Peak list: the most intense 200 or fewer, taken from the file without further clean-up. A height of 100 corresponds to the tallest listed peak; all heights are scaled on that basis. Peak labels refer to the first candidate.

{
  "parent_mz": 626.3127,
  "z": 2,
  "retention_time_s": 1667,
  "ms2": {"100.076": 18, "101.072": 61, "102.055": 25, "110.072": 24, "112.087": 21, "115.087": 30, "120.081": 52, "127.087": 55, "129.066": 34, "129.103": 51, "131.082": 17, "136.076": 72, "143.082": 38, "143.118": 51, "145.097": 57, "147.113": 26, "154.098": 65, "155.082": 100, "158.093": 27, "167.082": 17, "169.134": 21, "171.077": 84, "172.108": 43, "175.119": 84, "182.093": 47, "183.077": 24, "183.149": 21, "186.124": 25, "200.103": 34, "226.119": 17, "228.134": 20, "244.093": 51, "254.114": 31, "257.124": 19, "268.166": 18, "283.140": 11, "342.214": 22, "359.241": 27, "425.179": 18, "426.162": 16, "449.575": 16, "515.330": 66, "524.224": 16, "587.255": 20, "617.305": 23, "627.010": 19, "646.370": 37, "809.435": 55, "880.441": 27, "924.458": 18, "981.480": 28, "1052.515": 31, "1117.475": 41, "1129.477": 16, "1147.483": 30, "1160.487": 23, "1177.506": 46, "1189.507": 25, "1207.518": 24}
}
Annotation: 101.072 [a1], 112.087 [immonium R-NH3], 136.076 [immonium Y], 158.093 [y1-NH3], 172.108 [a2], 175.119 [y1], 182.093 [b2-H2O], 183.077 [b2-NH3], 200.103 [b2], 228.134 [int GVA], 244.093 [int AGD], 254.114 [b3-NH3], 342.214 [y3-NH3], 359.241 [y3], 425.179 [b5-H2O], 426.162 [b5-NH3], 515.330 [y5], 617.305 [p-H2O^2+], 646.370 [y6], 809.435 [y7], 924.458 [y8], 981.480 [y9], 1052.515 [y10]
Suggested sequence: QAAGDYMGVALR (prob. 99%)
Monoisotopic mass: 1250.6078 Da; Precursor error: +2.5 ppm; Share of listed intensity explained: 42%; Backbone bonds with an ion: 8 of 11; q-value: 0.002; Protein: Laminin subunit alpha-5 (LAMA5, F7BXV9); Species: Equus caballus; Measured neutral mass: 1250.611 Da

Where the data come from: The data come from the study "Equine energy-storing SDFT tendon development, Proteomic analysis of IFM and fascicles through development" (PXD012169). Source organism: Equus caballus. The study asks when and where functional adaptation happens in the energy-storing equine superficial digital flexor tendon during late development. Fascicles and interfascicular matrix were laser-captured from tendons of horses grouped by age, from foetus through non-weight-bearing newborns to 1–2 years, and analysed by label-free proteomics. Sample details: material: superficial digital flexor tendon interfascicular matrix. Cleavage enzyme: trypsin. Instrument used: Q Exactive.